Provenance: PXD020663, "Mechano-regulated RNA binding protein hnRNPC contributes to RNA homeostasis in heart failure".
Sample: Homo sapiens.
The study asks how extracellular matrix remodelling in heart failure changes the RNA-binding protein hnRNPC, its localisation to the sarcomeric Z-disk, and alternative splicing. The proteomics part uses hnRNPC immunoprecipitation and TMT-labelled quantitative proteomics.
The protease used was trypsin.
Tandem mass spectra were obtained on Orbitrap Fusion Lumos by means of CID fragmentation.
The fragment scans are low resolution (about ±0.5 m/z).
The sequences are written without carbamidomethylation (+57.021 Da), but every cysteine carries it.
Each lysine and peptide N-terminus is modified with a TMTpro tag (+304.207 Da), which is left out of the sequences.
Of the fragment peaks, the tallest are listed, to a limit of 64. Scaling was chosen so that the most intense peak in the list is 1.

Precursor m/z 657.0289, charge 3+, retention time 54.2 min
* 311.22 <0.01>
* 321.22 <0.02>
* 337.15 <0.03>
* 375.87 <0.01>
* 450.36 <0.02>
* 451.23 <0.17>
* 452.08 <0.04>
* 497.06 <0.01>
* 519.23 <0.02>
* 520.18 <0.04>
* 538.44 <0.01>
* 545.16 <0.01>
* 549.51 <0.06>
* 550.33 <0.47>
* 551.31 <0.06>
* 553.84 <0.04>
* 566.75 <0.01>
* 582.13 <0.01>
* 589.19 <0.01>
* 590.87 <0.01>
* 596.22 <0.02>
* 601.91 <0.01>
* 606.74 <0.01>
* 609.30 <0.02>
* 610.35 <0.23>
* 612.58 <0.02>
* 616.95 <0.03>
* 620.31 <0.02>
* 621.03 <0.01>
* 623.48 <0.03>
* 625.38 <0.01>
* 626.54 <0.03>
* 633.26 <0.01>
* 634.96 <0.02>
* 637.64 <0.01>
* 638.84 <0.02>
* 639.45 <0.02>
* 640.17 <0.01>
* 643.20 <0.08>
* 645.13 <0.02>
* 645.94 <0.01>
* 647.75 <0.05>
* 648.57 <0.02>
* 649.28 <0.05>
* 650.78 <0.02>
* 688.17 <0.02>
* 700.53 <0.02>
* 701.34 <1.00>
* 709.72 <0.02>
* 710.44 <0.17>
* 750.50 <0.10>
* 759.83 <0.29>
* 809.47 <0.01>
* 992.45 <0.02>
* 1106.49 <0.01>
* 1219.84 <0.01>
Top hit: EADENENITVVK [99%]
Modified residues: only the fixed ones | Formula: C72[13C]14H143N17[15N]4O30 | Monoisotopic mass: 1968.0661 Da | Error: -0.6 ppm | Bond coverage: 4 of 11 | From protein: MICOS complex subunit MIC19 (CHCHD3, Q9NX63) | Observed mass: 1968.065 Da | Residues the ladder does not order: E1-I8
Ions assigned: 451.23 y1 | 452.08 y1 iso1 | 550.33 y2 | 551.31 y2 iso1 | 610.35 b8^2 | 649.28 y3 | 701.34 b10-H2O^2 | 710.44 b10^2 | 750.50 y4